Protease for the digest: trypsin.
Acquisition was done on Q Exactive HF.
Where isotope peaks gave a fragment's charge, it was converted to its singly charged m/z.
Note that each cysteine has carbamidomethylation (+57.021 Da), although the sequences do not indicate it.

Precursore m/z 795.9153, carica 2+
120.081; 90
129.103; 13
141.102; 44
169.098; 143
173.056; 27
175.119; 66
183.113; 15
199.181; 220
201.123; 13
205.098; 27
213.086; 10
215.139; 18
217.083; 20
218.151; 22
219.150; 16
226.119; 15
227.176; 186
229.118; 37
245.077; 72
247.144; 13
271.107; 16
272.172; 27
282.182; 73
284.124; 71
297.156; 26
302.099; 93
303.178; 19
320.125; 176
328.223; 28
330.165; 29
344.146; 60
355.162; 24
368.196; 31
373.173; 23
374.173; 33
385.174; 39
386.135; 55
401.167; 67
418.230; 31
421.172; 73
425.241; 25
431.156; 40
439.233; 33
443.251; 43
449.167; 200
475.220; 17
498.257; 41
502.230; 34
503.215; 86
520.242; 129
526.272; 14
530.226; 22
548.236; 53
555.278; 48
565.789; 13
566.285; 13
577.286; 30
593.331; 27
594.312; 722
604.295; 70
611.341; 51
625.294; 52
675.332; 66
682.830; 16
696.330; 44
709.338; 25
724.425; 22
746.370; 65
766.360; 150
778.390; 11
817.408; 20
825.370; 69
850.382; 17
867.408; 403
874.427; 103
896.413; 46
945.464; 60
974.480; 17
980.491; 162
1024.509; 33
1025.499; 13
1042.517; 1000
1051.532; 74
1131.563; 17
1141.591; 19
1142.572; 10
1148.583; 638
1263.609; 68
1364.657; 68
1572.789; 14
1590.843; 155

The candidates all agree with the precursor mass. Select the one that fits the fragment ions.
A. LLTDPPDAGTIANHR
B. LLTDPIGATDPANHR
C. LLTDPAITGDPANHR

Option: C; peptide: LLTDPAITGDPANHR. Match counts for b and y ions: 10 for A, 12 for B and 17 for C.

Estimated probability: 0.99
Peak identities: 141.102 int PA-CO; 169.098 int PA; 173.056 int GD; 175.119 y1; 199.181 a2; 213.086 int DP; 215.139 int LT; 217.083 int TD; 227.176 b2; 282.182 int PAI; 284.124 int DPA; 328.223 b3; 330.165 int LTD; 385.174 int TDPA; 425.241 b4-H2O; 443.251 b4; 526.272 y10++; 555.278 int PAITGD; 565.789 y11-H2O++; 566.285 y11-NH3++; 577.286 y5-NH3; 593.331 b6-H2O; 594.312 y5; 611.341 b6; 682.830 y13++; 709.338 y6; 724.425 b7; 766.360 y7; 850.382 y8-NH3; 867.408 y8; 980.491 y9; 1051.532 y10; 1131.563 y11-NH3; 1148.583 y11; 1263.609 y12; 1364.657 y13